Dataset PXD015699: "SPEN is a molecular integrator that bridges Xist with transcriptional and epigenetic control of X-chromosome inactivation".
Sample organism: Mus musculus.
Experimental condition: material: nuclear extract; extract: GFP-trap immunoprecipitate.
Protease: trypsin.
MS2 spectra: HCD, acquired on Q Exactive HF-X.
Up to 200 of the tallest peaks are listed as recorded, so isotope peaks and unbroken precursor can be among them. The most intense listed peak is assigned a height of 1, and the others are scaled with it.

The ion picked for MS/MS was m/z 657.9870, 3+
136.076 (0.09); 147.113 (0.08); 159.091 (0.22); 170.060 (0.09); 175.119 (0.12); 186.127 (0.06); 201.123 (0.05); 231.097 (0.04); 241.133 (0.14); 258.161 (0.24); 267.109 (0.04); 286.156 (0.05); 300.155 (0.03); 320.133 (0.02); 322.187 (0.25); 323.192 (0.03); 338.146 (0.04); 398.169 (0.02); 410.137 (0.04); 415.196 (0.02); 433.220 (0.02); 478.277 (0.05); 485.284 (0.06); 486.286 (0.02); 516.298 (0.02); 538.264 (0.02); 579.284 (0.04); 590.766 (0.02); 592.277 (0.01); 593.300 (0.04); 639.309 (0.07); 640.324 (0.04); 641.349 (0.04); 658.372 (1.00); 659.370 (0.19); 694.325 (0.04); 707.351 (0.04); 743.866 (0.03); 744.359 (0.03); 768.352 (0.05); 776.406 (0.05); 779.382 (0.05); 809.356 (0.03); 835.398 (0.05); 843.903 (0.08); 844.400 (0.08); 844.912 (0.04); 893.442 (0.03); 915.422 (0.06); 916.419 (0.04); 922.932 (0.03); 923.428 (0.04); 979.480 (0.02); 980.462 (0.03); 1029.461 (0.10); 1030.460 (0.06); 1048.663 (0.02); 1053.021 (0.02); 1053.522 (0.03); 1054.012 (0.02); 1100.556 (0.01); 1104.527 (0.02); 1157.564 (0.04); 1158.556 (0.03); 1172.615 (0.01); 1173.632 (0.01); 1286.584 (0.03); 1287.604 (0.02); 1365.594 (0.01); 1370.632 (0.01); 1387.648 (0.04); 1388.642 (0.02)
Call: WVEAVTEKNFETTDFR - 99%
Modified residues: none
Chemical formula: C89H130N22O29
Calculated mass: 1970.9374 Da
Precursor error: +0.9 ppm
Intensity explained: 43%
Bonds covered: 14 of 15
Protein match: LIM domain only 7 (Lmo7, A0AAQ4VMW3)
Location: 21-36
Measured neutral mass: 1970.939 Da
Peak annotations: imm W = 159.091, y1 = 175.119, int(VT) = 201.123, int(TE) = 231.097, a2 = 258.161, b2 = 286.156, int(VEA) = 300.155, y2 = 322.187, y2 iso1 = 323.192, b3 = 415.196, y4 = 538.264, y9^2 = 579.284, y5 = 639.309, y11^2 = 694.325, y12^2 = 743.866, y6 = 768.352, y13^2 = 779.382, y14-17^2 = 835.398, y14^2 = 843.903, y14^2 iso1 = 844.400, y15^2 = 893.442, y7 = 915.422, y7 iso1 = 916.419, y8 = 1029.461, y8 iso1 = 1030.460, y9 = 1157.564, y10 = 1286.584, y11-17 = 1370.632, y11 = 1387.648, y11 iso1 = 1388.642